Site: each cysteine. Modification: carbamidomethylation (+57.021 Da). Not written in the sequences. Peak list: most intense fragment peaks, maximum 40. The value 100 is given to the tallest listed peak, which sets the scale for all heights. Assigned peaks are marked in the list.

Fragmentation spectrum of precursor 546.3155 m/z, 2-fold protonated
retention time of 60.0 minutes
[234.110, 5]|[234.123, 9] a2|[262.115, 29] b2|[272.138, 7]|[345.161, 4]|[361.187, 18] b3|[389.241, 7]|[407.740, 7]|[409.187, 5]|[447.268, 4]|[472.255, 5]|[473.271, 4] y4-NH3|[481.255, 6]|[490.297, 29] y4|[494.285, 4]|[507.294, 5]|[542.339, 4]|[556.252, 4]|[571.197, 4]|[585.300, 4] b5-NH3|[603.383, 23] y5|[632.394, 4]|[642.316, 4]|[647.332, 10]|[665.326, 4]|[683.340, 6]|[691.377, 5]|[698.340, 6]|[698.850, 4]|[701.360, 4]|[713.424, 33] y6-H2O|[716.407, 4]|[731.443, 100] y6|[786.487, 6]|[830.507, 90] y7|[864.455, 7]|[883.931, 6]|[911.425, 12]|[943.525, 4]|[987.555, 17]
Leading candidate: NFVQLTTLR, probability 99%
PTMs: none
Formula: C49H82N14O14
Theoretical neutral mass: 1090.6135 Da
Error: +2.7 ppm
Explained intensity: 66%
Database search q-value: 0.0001
Source protein: DNA-binding transcriptional regulator, AcrR family (SAMN05444388_10345, A0A1M5KEN5)
Position in protein: 117-125
Organism: Flavobacterium johnsoniae
Neutral mass: 1090.616 Da
Residues whose order the peaks leave open: N1-F2, T6-R9

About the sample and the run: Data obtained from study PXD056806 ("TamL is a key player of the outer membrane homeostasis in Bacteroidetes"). The sample was prepared from Flavobacterium johnsoniae. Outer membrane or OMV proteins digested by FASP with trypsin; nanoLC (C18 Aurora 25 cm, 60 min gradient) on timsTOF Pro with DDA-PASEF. Sample details: medium: CYE medium. Digestion: trypsin. The measurements were made on timsTOF Pro.